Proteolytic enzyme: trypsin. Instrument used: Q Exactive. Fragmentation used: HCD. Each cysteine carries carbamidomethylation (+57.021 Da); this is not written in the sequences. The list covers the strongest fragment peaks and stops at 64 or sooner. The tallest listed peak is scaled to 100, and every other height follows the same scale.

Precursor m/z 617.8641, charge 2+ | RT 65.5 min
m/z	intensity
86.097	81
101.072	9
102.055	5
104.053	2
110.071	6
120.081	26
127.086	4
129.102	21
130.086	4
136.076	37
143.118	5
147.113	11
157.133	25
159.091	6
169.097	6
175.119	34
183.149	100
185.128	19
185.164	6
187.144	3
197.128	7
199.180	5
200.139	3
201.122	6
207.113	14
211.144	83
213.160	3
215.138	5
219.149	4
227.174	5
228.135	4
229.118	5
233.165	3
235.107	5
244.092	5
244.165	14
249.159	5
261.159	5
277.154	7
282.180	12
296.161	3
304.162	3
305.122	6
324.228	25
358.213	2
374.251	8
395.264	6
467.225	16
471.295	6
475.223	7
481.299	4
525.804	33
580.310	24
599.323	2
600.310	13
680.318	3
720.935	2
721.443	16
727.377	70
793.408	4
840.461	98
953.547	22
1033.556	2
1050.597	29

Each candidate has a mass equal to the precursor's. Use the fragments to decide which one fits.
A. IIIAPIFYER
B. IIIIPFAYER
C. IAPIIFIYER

Option C: IAPIIFIYER.

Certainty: near certain
Peak assignments: {"86.097": "imm L/I", "102.055": "imm E", "120.081": "imm F", "136.076": "imm Y", "157.133": "a2", "169.097": "int(AP)", "175.119": "y1", "183.149": "int(PI-CO)", "185.128": "b2", "199.180": "int(II-CO)", "211.144": "int(PI)", "227.174": "int(II)", "233.165": "int(IF-CO)", "249.159": "int(IY-CO)", "261.159": "int(IF)", "277.154": "int(IY)", "282.180": "b3", "304.162": "y2", "324.228": "int(PII)", "395.264": "b4", "467.225": "y3", "471.295": "int(PIIF)", "525.804": "y8 2+", "580.310": "y4", "727.377": "y5", "840.461": "y6", "953.547": "y7", "1050.597": "y8"}